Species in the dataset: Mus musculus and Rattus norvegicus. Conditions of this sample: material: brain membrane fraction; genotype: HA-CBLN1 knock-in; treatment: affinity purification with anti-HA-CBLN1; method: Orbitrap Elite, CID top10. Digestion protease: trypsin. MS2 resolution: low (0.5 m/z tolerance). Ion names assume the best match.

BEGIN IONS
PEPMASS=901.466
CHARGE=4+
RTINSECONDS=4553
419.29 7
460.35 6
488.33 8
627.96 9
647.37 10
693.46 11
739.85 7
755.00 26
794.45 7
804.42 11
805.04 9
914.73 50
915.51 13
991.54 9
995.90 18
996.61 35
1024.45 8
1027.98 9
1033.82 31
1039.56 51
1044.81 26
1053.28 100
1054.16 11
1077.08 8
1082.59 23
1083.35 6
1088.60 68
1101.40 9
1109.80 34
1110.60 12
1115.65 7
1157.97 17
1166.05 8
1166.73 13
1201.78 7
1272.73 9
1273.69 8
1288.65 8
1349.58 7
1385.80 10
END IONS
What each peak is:
m/z 419.29: y_4
m/z 647.37: y_6 +ID
m/z 794.45: y_7 +F
m/z 755.00: y_13^2
m/z 804.42: y_14^2 +V
m/z 914.73: y_16^2 +GY
m/z 995.90: y_17^2 +Y
m/z 1053.28: y_18^2 +N
m/z 1109.80: y_19^2 +L
m/z 1166.05: y_20^2 +L
m/z 1088.60: y_28^3
m/z 488.33: b_5
m/z 1272.73: b_12
m/z 1385.80: b_13 +L
m/z 693.46: b_13^2
m/z 460.35: a_5
m/z 1082.59: b_10-18 or y_28-18^3
m/z 1273.69: b_12 13C
Interpretation: AGLVFPTEVWTALLNYGYVGC(+57.02)IRDLFIDGQSK, probability 0.90
PTMs: carbamidomethylation on C21; Formula: C167H252N40O47S; Calculated monoisotopic mass: 3601.8279 Da; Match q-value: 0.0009; Precursor neutral mass: 3601.835 Da; Residues the ladder does not order: A1-V4, P6-A12, G17-Y18, G20-L25, I27-D28, G29-K32